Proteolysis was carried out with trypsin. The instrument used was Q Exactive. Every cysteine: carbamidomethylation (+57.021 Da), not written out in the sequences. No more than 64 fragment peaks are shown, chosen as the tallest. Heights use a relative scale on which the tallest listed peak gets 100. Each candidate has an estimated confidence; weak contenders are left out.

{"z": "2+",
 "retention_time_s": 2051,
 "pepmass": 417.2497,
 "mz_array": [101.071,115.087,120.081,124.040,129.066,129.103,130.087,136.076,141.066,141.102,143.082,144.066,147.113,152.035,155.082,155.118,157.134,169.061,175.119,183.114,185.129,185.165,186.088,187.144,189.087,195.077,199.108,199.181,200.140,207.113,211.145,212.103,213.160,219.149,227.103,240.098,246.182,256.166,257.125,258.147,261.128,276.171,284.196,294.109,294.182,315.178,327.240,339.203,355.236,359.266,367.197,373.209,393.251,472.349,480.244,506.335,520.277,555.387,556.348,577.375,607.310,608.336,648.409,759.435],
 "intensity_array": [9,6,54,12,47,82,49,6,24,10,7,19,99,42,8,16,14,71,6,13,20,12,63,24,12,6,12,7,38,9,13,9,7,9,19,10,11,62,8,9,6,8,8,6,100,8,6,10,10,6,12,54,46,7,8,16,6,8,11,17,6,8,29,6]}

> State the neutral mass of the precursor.
832.485 Da, which is the difference m/z − 1.00728 multiplied by 2.

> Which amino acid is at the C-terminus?
Lysine, K.

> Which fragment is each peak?
147.113 -> y1, 294.182 -> y2, 393.251 -> y3, 506.335 -> y4, 577.375 -> y5, 648.409 -> y6, 186.088 -> b2, 257.125 -> b3, 129.103 -> y1-H2O, 130.087 -> y1-NH3, 276.171 -> y2-H2O, 759.435 -> y7-NH3, 169.061 -> b2-NH3, 240.098 -> b3-NH3, 115.087 -> internal AA-CO, 143.082 -> internal AA, 157.134 -> internal AI-CO, 185.129 -> internal AI, 185.165 -> internal IV-CO, 213.160 -> internal IV, 256.166 -> internal AAI, 284.196 -> internal AIV, 355.236 -> internal AAIV, 101.071 -> immonium Q, 120.081 -> immonium F

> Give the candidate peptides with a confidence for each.
GQAAIVFK, probability 99%

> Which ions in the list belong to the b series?
b2 and b3.

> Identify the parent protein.
D-galactose/methyl-galactoside binding periplasmic protein MglB (mglB, A0A0B7GP39, Treponema phagedenis), residues 286 to 293.